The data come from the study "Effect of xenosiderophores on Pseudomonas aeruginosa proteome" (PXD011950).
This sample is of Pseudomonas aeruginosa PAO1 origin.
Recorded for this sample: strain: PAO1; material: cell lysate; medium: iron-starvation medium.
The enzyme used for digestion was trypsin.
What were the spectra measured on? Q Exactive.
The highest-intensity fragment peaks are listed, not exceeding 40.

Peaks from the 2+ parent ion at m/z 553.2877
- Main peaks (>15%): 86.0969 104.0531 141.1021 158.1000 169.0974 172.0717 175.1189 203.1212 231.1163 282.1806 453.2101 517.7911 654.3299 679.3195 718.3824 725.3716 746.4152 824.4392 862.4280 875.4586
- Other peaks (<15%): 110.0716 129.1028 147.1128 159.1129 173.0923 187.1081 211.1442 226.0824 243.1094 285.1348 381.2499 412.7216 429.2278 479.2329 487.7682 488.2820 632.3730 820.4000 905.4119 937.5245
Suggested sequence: MVENSELRK
Conf.: firm, 99%
Runners-up: none found
PTMs: none
Calculated mass: 1104.5597 Da
Mass error: +1.0 ppm
Matched intensity: 38%
Bonds covered: 5 of 8
Taxon: Pseudomonas aeruginosa
Precursor neutral mass: 1104.561 Da
Assigned peaks: 203.12: a2 | 875.46: y7 | 231.12: b2 | 746.42: y6 | 104.05: M immonium | 86.10: L/I immonium | 487.77: y8²⁺ | 429.23: y7-H2O²⁺ | 129.10: y1-H2O | 632.37: y5 | 147.11: y1
Further peaks fit a co-eluting peptide: APIVASHSAPR, charge 2, m/z 553.31; its peaks: 169.10: b2 | 175.12: y1 | 282.18: b3 | 381.25: b4 | 654.33: y6 | 725.37: y7 | 824.44: y8 | 937.52: y9